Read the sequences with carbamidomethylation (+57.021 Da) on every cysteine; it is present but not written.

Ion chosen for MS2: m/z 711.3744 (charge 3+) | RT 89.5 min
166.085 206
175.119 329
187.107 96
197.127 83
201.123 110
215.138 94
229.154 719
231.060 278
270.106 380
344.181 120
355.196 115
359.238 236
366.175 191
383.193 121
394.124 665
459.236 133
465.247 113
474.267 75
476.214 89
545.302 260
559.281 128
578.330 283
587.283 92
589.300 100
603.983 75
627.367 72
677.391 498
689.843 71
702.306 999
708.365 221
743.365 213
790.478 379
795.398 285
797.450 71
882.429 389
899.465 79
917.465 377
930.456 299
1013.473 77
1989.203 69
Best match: DLHVLVILTDMSSYADALR (0.99)
Monoisotopic mass: 2131.0983 Da
Mass error: +1.4 ppm
Matched intensity: 37%
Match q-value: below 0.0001
Residues whose order the peaks leave open: D1-H3, L8-D10, A17-L18
Fragment assignments: 175.12 -> y1 | 359.24 -> y3 | 474.27 -> y4 | 545.30 -> y5 | 708.37 -> y6 | 795.40 -> y7 | 882.43 -> y8 | 1013.47 -> y9 | 366.18 -> b3 | 465.25 -> b4 | 578.33 -> b5 | 677.39 -> b6 | 790.48 -> b7 | 201.12 -> a2

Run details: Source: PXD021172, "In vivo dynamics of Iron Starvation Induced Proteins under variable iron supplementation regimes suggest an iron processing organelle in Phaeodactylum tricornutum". Sample: Phaeodactylum tricornutum. The sample: material: cells. enzyme=trypsin. MS used: Q Exactive Plus.